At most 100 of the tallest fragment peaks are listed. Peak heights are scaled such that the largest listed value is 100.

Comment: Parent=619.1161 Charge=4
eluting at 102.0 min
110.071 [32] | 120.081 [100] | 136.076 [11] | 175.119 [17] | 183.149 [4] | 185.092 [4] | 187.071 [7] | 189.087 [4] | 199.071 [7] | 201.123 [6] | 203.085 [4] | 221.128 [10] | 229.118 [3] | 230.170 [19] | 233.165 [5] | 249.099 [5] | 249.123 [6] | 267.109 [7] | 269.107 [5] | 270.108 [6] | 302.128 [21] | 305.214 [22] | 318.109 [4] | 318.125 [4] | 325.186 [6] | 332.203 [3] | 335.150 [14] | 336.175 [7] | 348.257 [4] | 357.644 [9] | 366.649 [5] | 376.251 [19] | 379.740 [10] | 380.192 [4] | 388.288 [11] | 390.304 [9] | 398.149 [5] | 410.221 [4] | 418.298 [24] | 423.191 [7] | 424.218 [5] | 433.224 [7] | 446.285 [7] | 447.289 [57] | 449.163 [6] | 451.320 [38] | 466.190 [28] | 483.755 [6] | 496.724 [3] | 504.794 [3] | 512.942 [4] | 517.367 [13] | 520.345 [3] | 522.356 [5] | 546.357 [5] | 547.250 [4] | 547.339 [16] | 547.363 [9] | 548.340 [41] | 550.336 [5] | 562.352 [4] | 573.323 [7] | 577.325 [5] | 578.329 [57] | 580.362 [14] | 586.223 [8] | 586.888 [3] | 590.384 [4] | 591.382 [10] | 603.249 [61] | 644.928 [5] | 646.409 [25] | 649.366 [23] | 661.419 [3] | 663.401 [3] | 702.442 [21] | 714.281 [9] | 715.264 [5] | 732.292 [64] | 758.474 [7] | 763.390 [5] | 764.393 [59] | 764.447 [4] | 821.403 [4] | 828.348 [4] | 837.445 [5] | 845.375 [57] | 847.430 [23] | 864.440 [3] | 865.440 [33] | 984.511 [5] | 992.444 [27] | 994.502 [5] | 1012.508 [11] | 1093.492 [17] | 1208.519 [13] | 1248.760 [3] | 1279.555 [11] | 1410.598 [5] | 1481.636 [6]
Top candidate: (tmtpro)-IVEPLK(tmtpro)DIETM(ox)EK(tmtpro) (high)
Formula: C92[13C]21H192N18[15N]6O33S; Calculated monoisotopic mass: 2472.4331 Da; Share of listed intensity explained: 14%; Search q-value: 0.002; Order not shown by the fragments: P4-K6, I8-M11
Fragment matches: y1 (451.32), b3 (646.41), b1 (418.30), intact tag (305.21), b7^2 (702.44), y2 (580.36), b2 (517.37), a1 (390.30), b6^2 (644.93), y2-H2O (562.35), y4-CH4SO (764.45), y3-CH4SO (663.40)

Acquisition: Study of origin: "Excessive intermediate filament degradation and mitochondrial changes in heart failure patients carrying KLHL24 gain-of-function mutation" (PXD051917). Sample from Homo sapiens. The digesting enzyme was trypsin. MS/MS on Orbitrap Exploris 480, fragmentation by HCD.